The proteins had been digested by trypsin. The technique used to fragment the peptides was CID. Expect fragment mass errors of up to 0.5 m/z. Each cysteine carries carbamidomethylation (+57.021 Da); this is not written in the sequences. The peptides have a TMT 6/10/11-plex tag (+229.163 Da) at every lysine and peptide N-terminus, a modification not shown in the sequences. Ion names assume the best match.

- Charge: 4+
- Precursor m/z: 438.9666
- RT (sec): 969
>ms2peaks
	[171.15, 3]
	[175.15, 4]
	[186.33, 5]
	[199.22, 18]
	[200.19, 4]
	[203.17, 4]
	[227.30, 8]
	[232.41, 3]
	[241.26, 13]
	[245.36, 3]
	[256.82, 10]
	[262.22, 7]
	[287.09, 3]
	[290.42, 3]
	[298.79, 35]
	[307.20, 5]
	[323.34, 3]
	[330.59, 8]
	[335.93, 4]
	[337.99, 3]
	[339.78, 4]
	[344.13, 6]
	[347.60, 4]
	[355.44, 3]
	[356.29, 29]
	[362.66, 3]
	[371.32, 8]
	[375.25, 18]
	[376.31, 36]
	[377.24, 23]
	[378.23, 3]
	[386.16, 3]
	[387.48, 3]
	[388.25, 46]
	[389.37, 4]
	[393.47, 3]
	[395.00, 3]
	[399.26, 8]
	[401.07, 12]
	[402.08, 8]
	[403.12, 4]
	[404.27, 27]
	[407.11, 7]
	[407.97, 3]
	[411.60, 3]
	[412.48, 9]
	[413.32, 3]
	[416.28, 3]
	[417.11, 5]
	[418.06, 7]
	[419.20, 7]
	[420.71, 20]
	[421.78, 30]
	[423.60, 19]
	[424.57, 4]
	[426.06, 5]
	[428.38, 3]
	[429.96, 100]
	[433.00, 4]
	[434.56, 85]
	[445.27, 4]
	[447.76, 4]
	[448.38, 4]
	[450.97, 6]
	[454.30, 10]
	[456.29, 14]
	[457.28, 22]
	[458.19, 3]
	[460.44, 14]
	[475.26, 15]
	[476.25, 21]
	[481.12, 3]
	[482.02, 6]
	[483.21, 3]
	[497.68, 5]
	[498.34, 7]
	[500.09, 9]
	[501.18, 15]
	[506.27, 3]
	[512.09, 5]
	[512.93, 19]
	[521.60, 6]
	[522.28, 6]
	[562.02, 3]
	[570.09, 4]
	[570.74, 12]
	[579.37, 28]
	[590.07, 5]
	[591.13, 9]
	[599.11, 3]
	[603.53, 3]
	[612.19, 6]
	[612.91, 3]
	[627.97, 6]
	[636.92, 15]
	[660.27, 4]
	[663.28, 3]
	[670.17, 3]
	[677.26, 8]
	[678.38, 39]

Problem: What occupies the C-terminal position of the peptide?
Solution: R = arginine.

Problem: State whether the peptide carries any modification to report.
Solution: No, there is none to report.

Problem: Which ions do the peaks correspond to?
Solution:
y1 175.15
y2 262.22
y3 375.25
y4++ 256.82
y8++ 421.78
y9++ 457.28
y12++ 636.92
b1 344.13
b2++ 241.26
b3++ 298.79
b4++ 356.29
b5++ 420.71
b6++ 456.29
b11+++ 460.44
y11++ or b3-NH3 579.37
parent-H2O++++ 434.56

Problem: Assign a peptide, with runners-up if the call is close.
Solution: NHDDEATAGTHLSR - high

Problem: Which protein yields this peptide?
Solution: La-related protein 6 (Larp6, Q8BN59), residues 305 to 318 (shared; other genes: 1).

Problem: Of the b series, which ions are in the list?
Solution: b1, b2, b3, b4, b5, b6 and b11.

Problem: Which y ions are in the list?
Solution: y1, y2, y3, y4, y8, y9 and y12.